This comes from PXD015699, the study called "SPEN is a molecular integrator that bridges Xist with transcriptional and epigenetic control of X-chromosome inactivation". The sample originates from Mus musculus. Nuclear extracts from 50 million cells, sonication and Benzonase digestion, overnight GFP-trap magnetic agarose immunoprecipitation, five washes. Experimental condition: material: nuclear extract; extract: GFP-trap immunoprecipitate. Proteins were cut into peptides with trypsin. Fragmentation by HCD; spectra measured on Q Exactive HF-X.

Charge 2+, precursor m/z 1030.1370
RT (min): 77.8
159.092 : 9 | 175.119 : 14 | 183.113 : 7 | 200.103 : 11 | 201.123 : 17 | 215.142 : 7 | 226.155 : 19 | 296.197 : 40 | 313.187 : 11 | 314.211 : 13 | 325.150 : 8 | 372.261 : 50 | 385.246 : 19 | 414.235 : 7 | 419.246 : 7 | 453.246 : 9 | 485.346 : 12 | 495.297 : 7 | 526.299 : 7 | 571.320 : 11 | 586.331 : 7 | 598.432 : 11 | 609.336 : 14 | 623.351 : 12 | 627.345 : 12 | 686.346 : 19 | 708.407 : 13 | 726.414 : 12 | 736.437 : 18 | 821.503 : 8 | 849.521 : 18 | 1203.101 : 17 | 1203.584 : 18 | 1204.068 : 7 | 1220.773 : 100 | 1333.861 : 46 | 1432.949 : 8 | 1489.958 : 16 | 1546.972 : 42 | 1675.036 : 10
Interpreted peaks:
372.261	y3
485.346	y4
598.432	y5
1220.773	y11
1333.861	y12
1432.949	y13
1489.958	y14
1546.972	y15
1675.036	y16
201.123	b2
314.211	b3
385.246	b4
627.345	b7
726.414	b8
183.113	b2-H2O
296.197	b3-H2O
495.297	b5-H2O
609.336	b7-H2O
708.407	b8-H2O
821.503	b9-H2O
200.103	internal AQ
226.155	internal PK
313.187	internal IAQ
414.235	internal TIAQ
453.246	internal PNIQ
623.351	internal PNIQAV
Potential peptides:
1. VTIAQGGVLPNIQAVLLPKK | 0.99
PTMs: none
Calculated mass: 2058.2565 Da
Measured neutral mass: 2058.259 Da
Order taken from the database: V1-T2, P10-V15, P18-K20